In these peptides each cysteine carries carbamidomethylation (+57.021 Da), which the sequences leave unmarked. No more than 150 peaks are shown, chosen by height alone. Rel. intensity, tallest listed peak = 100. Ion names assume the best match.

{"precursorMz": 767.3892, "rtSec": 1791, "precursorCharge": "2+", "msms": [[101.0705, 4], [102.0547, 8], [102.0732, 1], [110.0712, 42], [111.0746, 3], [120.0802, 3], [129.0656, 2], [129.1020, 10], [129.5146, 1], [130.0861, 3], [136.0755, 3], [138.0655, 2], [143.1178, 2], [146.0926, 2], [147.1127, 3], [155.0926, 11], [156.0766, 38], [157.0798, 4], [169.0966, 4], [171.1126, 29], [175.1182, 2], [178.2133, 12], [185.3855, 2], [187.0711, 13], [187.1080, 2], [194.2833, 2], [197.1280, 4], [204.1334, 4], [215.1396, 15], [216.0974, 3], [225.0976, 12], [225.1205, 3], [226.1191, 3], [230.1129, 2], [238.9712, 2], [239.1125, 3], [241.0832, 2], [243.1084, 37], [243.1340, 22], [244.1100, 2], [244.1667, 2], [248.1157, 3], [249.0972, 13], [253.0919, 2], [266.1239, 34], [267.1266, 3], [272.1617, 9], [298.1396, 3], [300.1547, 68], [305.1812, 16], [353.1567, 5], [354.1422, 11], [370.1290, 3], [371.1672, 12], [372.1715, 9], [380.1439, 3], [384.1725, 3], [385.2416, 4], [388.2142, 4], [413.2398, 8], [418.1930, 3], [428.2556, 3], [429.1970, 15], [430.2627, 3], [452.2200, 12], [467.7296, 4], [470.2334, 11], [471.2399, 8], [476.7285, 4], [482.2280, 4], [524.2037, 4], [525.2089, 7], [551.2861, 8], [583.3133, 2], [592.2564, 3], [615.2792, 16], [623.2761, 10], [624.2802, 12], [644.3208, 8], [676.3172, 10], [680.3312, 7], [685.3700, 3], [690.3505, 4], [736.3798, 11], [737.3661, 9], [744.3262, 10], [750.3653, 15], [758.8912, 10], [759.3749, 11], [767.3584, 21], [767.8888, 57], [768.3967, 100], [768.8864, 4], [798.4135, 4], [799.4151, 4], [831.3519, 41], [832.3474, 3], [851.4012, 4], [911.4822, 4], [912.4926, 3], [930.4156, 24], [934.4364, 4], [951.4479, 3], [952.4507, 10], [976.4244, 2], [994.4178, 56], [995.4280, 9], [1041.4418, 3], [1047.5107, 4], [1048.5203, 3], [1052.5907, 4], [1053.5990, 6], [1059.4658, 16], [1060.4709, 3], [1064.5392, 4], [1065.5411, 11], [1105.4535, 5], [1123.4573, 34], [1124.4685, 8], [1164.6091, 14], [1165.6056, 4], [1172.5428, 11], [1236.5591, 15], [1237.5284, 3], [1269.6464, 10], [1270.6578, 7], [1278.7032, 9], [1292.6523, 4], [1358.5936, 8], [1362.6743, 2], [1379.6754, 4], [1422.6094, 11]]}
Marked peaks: 156.0766 y1, 243.1084 y2, 371.1672 y3, 470.2334 y4, 583.3133 y5, 798.4135 y7, 911.4822 y8, 266.1239 b2, 524.2037 b4, 623.2761 b5, 951.4479 b8, 1064.5392 b9, 138.0655 y1-H2O, 225.0976 y2-H2O, 353.1567 y3-H2O, 354.1422 y3-NH3, 452.2200 y4-H2O, 1379.6754 y12-NH3, 690.3505 y12-NH3(2+), 248.1157 b2-H2O, 249.0972 b2-NH3, 934.4364 b8-NH3, 1047.5107 b9-NH3, 428.2556 internal VINT, 471.2399 internal EEVI, 101.0705 imm Q, 102.0547 imm E, 110.0712 imm H, 111.0746 imm H M+1, 157.0798 y1 M+1, 244.1100 y2 M+1, 267.1266 b2 M+1, 799.4151 y7 M+1, 912.4926 y8 M+1, 1048.5203 b9-NH3 M+1
Candidates, best first:
  HQEEVINTLVQSH (prob. 0.99)
Elemental formula: C65H104N20O23 | Monoisotopic mass: 1532.7583 Da | Share of listed intensity explained: 25% | Bonds covered: 9 of 12 | Order not shown by the fragments: H1-Q2, N7-T8

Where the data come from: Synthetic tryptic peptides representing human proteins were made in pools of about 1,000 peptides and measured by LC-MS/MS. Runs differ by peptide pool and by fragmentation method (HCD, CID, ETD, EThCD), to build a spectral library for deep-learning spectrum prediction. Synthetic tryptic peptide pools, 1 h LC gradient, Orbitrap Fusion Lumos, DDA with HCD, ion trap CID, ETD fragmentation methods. Fragmented using HCD. Origin: chemical peptide synthesis.